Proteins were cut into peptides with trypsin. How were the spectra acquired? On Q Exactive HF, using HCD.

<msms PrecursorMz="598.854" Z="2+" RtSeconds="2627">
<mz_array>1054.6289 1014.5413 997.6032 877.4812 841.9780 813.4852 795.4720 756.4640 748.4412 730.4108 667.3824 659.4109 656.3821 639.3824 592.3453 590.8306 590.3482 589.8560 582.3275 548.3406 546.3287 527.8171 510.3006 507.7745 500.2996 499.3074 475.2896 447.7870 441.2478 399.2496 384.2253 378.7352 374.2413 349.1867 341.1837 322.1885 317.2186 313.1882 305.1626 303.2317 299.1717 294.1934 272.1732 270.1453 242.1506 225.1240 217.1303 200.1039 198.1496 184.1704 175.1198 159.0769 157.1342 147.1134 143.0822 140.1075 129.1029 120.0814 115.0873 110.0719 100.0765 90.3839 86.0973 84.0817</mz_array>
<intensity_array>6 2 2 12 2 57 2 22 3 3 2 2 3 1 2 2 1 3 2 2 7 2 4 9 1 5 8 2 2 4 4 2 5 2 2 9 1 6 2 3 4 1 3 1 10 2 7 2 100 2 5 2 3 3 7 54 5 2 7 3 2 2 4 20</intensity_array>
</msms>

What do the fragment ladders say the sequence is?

The 2+ precursor at m/z 598.854 corresponds to a neutral mass of 1195.693 Da.

y ions read from the C-terminal end; the starting point is water plus a proton (19.018):
y1 147.1134: +128.0956 = K
y3 317.2186: +170.1052 = tentatively A + V, or G + L/I, order unknown
y4 374.2413: +57.0227 = G
y5 475.2896: +101.0483 = T
y6 546.3287: +71.0391 = A
y7 659.4109: +113.0822 = L/I
y8 756.4640: +97.0531 = P
y9 813.4852: +57.0212 = G
y? 997.6032: +184.1180 = tentatively A + L/I, order unknown
y? 1054.6289: +57.0257 = G
How far from the last y ion to MH+? 142.07 = maybe A + A

b series, N-terminal end first, starting from the mass of a proton (1.007):
b2 143.0822: +142.0749 = maybe A + A
b3 200.1039: +57.0217 = G
b? 384.2253: +184.1214 = tentatively A + L/I, order unknown
b? 441.2478: +57.0225 = G

Putting the steps together: <gap 142.0749>G<gap 184.1214>GPLATG<gap 170.1052>K. This is not a full sequence. Any L could be I.

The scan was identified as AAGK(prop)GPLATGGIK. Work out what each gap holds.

The gap of 142.0749 is AA, calculated 142.074.
The gap of 184.1214 is K(prop), calculated 184.121.
The gap of 170.1052 is GI, calculated 170.106.
Calculated mass 1195.692 Da; observed 1195.693 Da.

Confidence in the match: probable
Fragment matches:
y9 813.4852
y8 756.4640
imm(K-NH3) 84.0817
y5 475.2896
b2 143.0822
y6 546.3287
a2 115.0873
internal AGK(prop) 313.1882
y11 1054.6289
y1-H2O 129.1029
y4 374.2413
y10(2+) 499.3074
b4 384.2253
imm(L/I) 86.0973
internal GK(prop)G 299.1717
y1 147.1134
p-H2O(2+) 589.8560
y11(2+) 527.8171
y8(2+) 378.7352
b3 200.1039
y10 997.6032
b5 441.2478
y9-H2O 795.4720
y7 659.4109
y3 317.2186
p-NH3(2+) 590.3482